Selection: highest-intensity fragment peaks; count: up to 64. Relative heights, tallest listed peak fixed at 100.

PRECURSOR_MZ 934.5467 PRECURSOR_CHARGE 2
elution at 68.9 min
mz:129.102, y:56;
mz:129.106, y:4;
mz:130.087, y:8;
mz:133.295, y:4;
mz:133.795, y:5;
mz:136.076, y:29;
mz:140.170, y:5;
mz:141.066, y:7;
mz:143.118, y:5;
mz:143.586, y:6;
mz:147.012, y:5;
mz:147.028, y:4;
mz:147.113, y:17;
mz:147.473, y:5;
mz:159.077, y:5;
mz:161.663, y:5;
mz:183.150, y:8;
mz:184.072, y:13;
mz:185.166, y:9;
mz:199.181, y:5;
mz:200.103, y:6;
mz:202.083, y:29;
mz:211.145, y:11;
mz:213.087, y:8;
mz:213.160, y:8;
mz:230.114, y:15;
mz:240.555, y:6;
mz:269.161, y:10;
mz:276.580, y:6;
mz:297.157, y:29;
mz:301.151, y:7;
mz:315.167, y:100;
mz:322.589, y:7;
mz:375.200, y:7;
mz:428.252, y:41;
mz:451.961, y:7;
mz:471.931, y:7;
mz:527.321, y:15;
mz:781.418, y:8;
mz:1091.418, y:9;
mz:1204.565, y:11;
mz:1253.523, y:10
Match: (carb)-GTLIVVPIVNAFGFIHK
Est. probability: 0.40
Peak assignments: y1+ 147.113, b2+ 202.083, b3+ 315.167, b4+ 428.252, b5+ 527.321, y1-H2O+ 129.102, y1-NH3+ 130.087, b2-H2O+ 184.072, b3-H2O+ 297.157, internal PI-CO 183.150, internal IV-CO 185.166, internal PI 211.145, internal IV 213.160

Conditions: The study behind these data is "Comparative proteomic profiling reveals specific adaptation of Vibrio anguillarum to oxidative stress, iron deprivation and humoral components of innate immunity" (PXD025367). In terms of species, the sample is from Vibrio anguillarum. Proteins were proteolysed with trypsin. Precursors were fragmented using HCD; instrument: Q Exactive.